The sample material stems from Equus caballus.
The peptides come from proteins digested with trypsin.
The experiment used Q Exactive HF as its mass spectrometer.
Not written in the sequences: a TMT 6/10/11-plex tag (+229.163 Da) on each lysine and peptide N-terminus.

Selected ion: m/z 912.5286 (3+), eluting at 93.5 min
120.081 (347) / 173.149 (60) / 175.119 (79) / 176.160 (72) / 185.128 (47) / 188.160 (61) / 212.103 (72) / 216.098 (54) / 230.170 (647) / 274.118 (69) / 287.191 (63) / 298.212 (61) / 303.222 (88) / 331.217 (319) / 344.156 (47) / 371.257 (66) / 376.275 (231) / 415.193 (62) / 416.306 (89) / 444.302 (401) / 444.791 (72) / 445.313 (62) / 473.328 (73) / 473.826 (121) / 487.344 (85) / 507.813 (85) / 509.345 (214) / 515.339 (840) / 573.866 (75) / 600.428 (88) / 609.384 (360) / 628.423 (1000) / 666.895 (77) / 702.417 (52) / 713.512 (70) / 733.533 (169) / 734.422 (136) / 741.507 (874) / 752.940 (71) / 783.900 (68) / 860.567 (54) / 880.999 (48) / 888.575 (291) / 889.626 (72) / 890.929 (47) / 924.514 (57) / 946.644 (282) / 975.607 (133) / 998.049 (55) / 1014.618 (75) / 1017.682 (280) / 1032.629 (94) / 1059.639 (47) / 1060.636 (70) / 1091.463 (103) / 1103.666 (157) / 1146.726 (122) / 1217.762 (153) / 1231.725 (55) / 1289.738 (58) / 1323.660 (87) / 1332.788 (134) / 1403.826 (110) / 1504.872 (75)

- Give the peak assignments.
  y1 +K 376.275
y2 +K 733.533
y4 +GV 889.626
y4++ 445.313
y5 +G 946.644
y5++ 473.826
y6 +A 1017.682
y6++ 509.345
y7 +E 1146.726
y7++ 573.866
y8 +A 1217.762
y8++ 609.384
y9++ +D 666.895
y10++ +A 702.417
y11 +T 1504.872
y11++ 752.940
y14++ +GAQ 880.999
y15++ +S 924.514
y16++ +F 998.049
b1 +T 331.217
b2 +L 444.302
b3 +A 515.339
b4 +L 628.423
b5 +L 741.507
b6 +F 888.575
b7 +S 975.607
b8 +G 1032.629
b9 +A 1103.666
b10 +Q 1231.725
b8-H2O 1014.618
a1 303.222
a2 416.306
a3 487.344
a4 600.428
a5 713.512
int. LA 185.128
int. SGA 216.098
int. LAL 298.212
int. SGAQ 344.156
imm(F) 120.081
whole tag 230.170

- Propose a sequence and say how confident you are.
  TLALLFSGAQTADAEAGGVKK (0.99)

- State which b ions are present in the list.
  b1, b2, b3, b4, b5, b6, b7, b8, b9 and b10.

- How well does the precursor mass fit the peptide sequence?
  The mass error is -7.2 ppm, as the calculated m/z is 912.5352.

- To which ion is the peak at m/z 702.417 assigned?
  m/z 702.417 corresponds to y10++, i.e. the last 10 residues (ADAEAGGVKK), charge 2+.